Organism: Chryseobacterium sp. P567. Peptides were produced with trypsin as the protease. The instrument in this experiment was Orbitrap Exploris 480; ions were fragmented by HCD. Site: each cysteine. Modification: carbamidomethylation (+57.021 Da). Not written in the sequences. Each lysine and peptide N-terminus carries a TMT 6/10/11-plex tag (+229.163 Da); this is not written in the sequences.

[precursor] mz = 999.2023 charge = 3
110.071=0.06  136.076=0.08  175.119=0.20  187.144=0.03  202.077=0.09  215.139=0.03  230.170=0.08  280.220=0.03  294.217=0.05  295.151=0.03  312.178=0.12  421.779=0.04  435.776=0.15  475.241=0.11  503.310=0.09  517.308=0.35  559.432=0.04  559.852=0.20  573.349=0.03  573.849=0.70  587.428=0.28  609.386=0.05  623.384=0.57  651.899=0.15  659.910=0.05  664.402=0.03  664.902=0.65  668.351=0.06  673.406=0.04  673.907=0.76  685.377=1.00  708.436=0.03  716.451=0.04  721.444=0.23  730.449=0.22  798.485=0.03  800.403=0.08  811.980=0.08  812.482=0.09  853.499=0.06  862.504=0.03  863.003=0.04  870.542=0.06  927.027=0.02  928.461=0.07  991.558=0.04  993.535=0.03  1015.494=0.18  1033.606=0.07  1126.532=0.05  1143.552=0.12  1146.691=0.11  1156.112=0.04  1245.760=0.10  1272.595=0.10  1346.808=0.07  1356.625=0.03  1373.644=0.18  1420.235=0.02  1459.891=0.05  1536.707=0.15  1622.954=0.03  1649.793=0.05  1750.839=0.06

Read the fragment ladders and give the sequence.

The precursor at m/z 999.2023, charge 3+, has a neutral mass of 2994.585 Da.

For the y series, read from the C-terminus and start from water plus a proton (19.018):
y1 175.119: +156.101 = R
y2 312.178: +137.059 = H
y3 475.241: +163.063 = Y
y5 685.377: +210.136 = maybe L/I + P; order not shown
y6 800.403: +115.026 = D
y7 928.461: +128.058 = Q
y8 1015.494: +87.033 = S
y9 1143.552: +128.058 = Q
y10 1272.595: +129.043 = E
y11 1373.644: +101.049 = T
y12 1536.707: +163.063 = Y
y13 1649.793: +113.086 = L/I
y14 1750.839: +101.046 = T
Intact peptide (MH+) less the final y ion: 1244.75 = a gap that this step does not resolve

From the N-terminus, the b series, with one proton (1.007) as its origin:
b1 587.428: +586.421 = K(+229.16) with the terminal +229.16
b? 870.542: +283.114 = maybe P + W; order not shown
b? 1033.606: +163.064 = Y
b? 1146.691: +113.085 = L/I
b? 1245.760: +99.069 = V
b? 1346.808: +101.048 = T
b? 1459.891: +113.083 = L/I
b? 1622.954: +163.063 = Y

Reading, N- to C-terminus: K<gap 283.114>YLVTLYTEQSQD<gap 210.136>YHR (unresolved stretches are given as masses). L = Leu or Ile.

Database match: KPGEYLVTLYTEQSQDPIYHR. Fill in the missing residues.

Gap 283.114 -> PGE (283.117)
Gap 210.136 -> PI (210.137)
Calculated mass 2994.586 Da; observed 2994.585 Da.

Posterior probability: 0.99
Assigned peaks:
175.12  y1
312.18  y2
475.24  y3
685.38  y5
800.40  y6
928.46  y7
1015.49  y8
1143.55  y9
1272.60  y10
1373.64  y11
1536.71  y12
1649.79  y13
1750.84  y14
587.43  b1
294.22  b1(2+)
870.54  b4
435.78  b4(2+)
1033.61  b5
517.31  b5(2+)
1146.69  b6
573.85  b6(2+)
1245.76  b7
623.38  b7(2+)
1346.81  b8
673.91  b8(2+)
1459.89  b9
730.45  b9(2+)
1622.95  b10
811.98  b10(2+)
862.50  b11(2+)
927.03  b12(2+)
1156.11  b16(2+)
295.15  y2-NH3
668.35  y5-NH3
1126.53  y9-NH3
1356.63  y11-NH3
664.90  b8-H2O(2+)
721.44  b9-H2O(2+)
853.50  b11-H2O(2+)
559.43  a1
993.54  precursor-NH3(3+)
187.14  int TL-CO
215.14  int TL
110.07  imm(H)
136.08  imm(Y)
230.17  whole tag
812.48  b10(2+) 13C
863.00  b11(2+) 13C